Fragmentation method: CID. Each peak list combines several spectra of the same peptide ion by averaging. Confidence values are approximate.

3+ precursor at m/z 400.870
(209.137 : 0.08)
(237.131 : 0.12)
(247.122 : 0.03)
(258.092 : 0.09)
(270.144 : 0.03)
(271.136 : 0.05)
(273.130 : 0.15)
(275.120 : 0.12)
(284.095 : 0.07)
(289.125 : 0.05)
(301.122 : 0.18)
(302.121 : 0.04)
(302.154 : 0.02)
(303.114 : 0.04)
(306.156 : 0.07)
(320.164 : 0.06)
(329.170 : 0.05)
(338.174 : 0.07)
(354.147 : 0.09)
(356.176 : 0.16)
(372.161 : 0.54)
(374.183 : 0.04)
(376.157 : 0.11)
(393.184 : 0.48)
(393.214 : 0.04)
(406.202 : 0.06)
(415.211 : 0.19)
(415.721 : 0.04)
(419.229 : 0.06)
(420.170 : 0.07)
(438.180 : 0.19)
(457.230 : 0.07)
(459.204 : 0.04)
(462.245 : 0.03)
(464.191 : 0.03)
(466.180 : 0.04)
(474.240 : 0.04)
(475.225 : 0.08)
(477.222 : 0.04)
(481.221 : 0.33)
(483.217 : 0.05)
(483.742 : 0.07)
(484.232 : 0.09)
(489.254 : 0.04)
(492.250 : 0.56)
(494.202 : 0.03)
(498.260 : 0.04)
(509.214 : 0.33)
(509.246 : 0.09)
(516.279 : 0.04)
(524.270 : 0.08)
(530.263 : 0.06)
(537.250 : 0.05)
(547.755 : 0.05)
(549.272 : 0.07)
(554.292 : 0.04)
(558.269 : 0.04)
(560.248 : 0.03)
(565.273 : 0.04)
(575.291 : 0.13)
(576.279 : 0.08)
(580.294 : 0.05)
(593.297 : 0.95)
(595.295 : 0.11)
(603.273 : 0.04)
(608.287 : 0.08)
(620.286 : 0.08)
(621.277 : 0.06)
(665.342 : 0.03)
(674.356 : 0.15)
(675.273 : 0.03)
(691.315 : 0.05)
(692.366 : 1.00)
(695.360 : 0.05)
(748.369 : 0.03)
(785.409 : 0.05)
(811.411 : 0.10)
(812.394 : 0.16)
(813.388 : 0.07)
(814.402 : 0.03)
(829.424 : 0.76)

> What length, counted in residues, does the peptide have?
Length: 10 residues.

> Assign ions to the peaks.
- 306.16: y2+ +MR
- 393.18: y3+ +S
- 492.25: y4+ +V
- 593.30: y5+ +T
- 692.37: y6+ +V
- 829.42: y7+ +H
- 415.21: y7++
- 483.74: y8++ +H
- 565.27: y9++ +Y
- 372.16: b3+ +AYH
- 509.21: b4+ +H
- 608.29: b5+ +V
- 289.13: y2-NH3+
- 376.16: y3-NH3+
- 474.24: y4-H2O+
- 475.23: y4-NH3+
- 575.29: y5-H2O+
- 576.28: y5-NH3+
- 674.36: y6-H2O+
- 338.17: y6-NH3++
- 811.41: y7-H2O+
- 812.39: y7-NH3+
- 406.20: y7-H2O++
- 354.15: b3-H2O+
- 691.32: b6-H2O+
- 481.22: a4+
- 580.29: a5+
- 209.14: internal HV-CO
- 237.13: internal HV
- 247.12: internal HH-CO
- 273.13: internal YH-CO
- 275.12: internal HH
- 301.12: internal YH
- 374.18: internal HHV
- 438.18: internal YHH
- 537.25: internal YHHV
- 302.12: internal YH isotope
- 813.39: y7-NH3+ isotope
- 814.40: y7-NH3+ 2nd isotope

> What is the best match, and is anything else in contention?
1. AYHHVTVSMR (very strong)